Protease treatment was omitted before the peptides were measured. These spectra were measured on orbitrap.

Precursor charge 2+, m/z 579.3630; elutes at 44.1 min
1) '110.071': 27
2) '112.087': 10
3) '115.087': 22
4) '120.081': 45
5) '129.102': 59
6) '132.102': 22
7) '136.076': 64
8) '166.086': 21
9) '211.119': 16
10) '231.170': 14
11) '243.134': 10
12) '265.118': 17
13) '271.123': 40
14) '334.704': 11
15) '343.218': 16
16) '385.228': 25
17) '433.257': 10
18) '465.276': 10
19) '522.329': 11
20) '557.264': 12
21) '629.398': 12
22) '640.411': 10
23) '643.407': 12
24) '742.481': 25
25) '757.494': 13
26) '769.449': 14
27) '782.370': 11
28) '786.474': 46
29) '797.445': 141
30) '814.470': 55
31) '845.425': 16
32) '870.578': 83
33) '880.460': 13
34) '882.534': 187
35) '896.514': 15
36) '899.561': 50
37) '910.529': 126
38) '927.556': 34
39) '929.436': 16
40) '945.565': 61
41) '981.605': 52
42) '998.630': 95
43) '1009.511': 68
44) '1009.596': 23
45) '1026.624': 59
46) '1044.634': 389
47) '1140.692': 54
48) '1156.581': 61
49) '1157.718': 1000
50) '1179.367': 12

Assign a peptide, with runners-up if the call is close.
MRKIREIVL (almost certain)

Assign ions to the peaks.
parent (1157.718), b6-NH3 (797.445), b7-NH3 (910.529), a8 (998.630), y7 (870.578), b8 (1026.624), b6 (814.470), a7 (899.561), a6 (786.474), b2-NH3 (271.123), b7 (927.556), y6 (742.481), b8-NH3 (1009.596), y1 (132.102), b5++ (343.218), y2 (231.170), y5 (629.398), b5-NH3++ (334.704), Imm-R-NH3 (112.087)

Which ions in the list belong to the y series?
y1, y2, y5, y6 and y7.

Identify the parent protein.
CCR4-NOT transcription complex subunit 8 (CNOT8, Q9UFF9), residues 24 to 32.